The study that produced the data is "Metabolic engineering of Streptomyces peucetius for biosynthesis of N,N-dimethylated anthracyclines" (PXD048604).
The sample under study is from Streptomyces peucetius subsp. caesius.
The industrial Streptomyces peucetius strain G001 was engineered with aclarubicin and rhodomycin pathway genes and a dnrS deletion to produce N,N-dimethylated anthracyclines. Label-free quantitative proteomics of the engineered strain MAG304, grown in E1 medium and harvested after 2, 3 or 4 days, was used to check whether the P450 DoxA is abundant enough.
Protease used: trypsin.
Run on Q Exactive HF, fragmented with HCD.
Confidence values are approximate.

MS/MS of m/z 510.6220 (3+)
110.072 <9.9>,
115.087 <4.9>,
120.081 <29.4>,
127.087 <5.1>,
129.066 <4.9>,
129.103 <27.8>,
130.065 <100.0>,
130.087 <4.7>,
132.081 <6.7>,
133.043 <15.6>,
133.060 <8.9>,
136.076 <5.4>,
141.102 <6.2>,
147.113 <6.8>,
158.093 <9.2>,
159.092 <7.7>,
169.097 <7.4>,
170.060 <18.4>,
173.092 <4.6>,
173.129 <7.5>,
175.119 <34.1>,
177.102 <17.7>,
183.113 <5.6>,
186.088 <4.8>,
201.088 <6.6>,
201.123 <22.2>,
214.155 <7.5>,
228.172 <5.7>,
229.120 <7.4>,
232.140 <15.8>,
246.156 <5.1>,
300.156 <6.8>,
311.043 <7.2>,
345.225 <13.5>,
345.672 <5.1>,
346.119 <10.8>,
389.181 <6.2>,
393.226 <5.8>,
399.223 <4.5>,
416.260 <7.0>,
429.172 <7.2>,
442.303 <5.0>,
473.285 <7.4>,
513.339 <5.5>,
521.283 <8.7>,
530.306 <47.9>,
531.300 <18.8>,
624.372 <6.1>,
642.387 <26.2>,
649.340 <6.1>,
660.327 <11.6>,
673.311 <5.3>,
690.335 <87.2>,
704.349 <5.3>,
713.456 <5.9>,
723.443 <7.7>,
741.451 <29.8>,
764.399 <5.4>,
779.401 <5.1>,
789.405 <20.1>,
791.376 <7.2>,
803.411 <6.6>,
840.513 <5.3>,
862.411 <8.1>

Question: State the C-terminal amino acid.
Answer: The residue is arginine (R).

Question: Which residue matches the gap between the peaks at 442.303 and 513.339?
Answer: Gap: 71.036 | Match: alanine (A) | Residue mass: 71.037

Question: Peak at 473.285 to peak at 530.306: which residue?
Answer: The peaks are 57.021 apart, matching glycine (G) with residue mass 57.021.

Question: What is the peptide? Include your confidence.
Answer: KTLVAEVVC(+57.02)GQLGR (confidence 99%)

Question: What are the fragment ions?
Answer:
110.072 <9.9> n/a,
115.087 <4.9> n/a,
120.081 <29.4> n/a,
127.087 <5.1> n/a,
129.066 <4.9> n/a,
129.103 <27.8> n/a,
130.065 <100.0> n/a,
130.087 <4.7> n/a,
132.081 <6.7> n/a,
133.043 <15.6> imm C(cam),
133.060 <8.9> n/a,
136.076 <5.4> n/a,
141.102 <6.2> n/a,
147.113 <6.8> n/a,
158.093 <9.2> y(1)-17,
159.092 <7.7> n/a,
169.097 <7.4> n/a,
170.060 <18.4> n/a,
173.092 <4.6> n/a,
173.129 <7.5> n/a,
175.119 <34.1> y(1),
177.102 <17.7> n/a,
183.113 <5.6> n/a,
186.088 <4.8> n/a,
201.088 <6.6> n/a,
201.123 <22.2> n/a,
214.155 <7.5> n/a,
228.172 <5.7> n/a,
229.120 <7.4> n/a,
232.140 <15.8> y(2),
246.156 <5.1> n/a,
300.156 <6.8> VAE internal,
311.043 <7.2> n/a,
345.225 <13.5> y(3),
345.672 <5.1> y(6)^2,
346.119 <10.8> C(+57.02)GQ internal,
389.181 <6.2> n/a,
393.226 <5.8> n/a,
399.223 <4.5> VAEV internal,
416.260 <7.0> n/a,
429.172 <7.2> n/a,
442.303 <5.0> b(4),
473.285 <7.4> y(4),
513.339 <5.5> b(5),
521.283 <8.7> n/a,
530.306 <47.9> y(5),
531.300 <18.8> n/a,
624.372 <6.1> b(6)-18,
642.387 <26.2> b(6),
649.340 <6.1> n/a,
660.327 <11.6> n/a,
673.311 <5.3> y(6)-17,
690.335 <87.2> y(6),
704.349 <5.3> n/a,
713.456 <5.9> a(7),
723.443 <7.7> b(7)-18,
741.451 <29.8> b(7),
764.399 <5.4> n/a,
779.401 <5.1> n/a,
789.405 <20.1> y(7),
791.376 <7.2> n/a,
803.411 <6.6> n/a,
840.513 <5.3> b(8),
862.411 <8.1> n/a

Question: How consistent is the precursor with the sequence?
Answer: Calculated m/z: 510.6205; error: +3.0 ppm.

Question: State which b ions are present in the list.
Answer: b4, b5, b6, b7 and b8.

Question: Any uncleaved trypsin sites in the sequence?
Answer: Missed sites: 1, after K1.